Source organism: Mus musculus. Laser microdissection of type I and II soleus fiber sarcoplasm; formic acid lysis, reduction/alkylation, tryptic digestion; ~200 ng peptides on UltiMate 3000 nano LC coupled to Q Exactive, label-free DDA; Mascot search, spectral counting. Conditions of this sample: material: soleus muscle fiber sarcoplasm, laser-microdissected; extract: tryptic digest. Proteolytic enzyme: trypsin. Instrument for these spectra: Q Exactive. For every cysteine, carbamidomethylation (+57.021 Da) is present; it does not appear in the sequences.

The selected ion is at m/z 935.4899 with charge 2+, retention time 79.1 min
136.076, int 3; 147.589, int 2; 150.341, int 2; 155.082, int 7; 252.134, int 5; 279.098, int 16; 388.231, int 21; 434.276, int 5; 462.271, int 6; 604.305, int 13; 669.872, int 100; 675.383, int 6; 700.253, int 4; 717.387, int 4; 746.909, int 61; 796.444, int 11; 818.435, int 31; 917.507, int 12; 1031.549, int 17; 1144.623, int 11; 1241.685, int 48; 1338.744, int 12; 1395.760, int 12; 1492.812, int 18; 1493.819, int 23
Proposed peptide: YDVPGPPLNVTITDVNR
Assignment confidence: 0.99
Molecular formula: C83H132N22O27; Precursor mass error: +1.1 ppm; Matched intensity: 96%; Cleavages seen: 12 of 16; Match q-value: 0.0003; From protein: Titin (Ttn, A2ASS6); Precursor neutral mass: 1868.965 Da; Order taken from the database: Y1-D2, T13-D14, V15-R17
Ions assigned: 136.076 is imm(Y); 155.082 is internal PG; 252.134 is internal PGP; 279.098 is b2; 388.231 is y3; 462.271 is internal PGPPL; 604.305 is y5; 669.872 is y12++; 717.387 is y6; 746.909 is y14++; 796.444 is y15++; 818.435 is y7; 917.507 is y8; 1031.549 is y9; 1144.623 is y10; 1241.685 is y11; 1338.744 is y12; 1395.760 is y13; 1492.812 is y14; 1493.819 is y14 13C